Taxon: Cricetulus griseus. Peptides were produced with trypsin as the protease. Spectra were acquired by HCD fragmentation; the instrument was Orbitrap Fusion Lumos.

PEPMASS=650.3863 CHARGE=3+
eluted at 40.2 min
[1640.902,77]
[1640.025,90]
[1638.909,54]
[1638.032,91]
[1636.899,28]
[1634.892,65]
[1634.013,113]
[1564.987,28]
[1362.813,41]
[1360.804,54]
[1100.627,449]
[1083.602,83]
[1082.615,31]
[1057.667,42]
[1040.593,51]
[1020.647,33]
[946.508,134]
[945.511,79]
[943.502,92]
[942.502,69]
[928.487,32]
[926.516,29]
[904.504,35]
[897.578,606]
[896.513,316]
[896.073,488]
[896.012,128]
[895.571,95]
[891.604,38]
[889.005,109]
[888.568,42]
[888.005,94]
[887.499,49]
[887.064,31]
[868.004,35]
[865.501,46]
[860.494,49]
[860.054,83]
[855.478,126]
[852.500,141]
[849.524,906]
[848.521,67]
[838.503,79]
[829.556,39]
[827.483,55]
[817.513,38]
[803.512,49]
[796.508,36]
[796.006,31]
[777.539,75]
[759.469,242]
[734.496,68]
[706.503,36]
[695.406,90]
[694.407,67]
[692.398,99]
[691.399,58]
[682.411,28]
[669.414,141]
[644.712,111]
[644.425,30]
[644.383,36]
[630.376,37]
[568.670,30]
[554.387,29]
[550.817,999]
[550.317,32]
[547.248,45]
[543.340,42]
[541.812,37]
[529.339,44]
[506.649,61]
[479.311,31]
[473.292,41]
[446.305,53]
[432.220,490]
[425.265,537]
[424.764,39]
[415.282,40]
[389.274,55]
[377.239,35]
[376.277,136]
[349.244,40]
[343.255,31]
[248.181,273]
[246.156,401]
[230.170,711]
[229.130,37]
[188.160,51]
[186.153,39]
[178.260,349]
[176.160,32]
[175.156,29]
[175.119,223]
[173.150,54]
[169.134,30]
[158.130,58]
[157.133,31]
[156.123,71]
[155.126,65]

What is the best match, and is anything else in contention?
(tmt)-FK(tmt)DPVK(tmt)DGEAR
Posterior probability: 0.99

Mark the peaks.
550.817 [y8++], 849.524 [b3], 230.170 [intact tag], 425.265 [b3++], 432.220 [y4], 1100.627 [y8], 246.156 [y2], 759.469 [b7++], 175.119 [y1], 669.414 [K(tmt)DPV internal], 852.500 [b9++], 855.478 [PVK(tmt)DGE internal], 644.712 [prec-NH3+++], 1083.602 [y8-NH3], 734.496 [b2], 547.248 [y5], 473.292 [K(tmt)D internal], 349.244 [a1], 541.812 [y8-H2O++], 229.130 [y2-NH3], 706.503 [a2], 644.383 [prec-H2O+++], 904.504 [y6], 377.239 [b1], 1082.615 [y8-H2O], 554.387 [PVK(tmt) internal]

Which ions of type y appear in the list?
y1, y2, y4, y5, y6 and y8.

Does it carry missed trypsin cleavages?
The sequence shows 2: after K2 and K6.

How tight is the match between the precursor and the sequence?
Theoretical m/z 650.3856; mass error +1.0 ppm.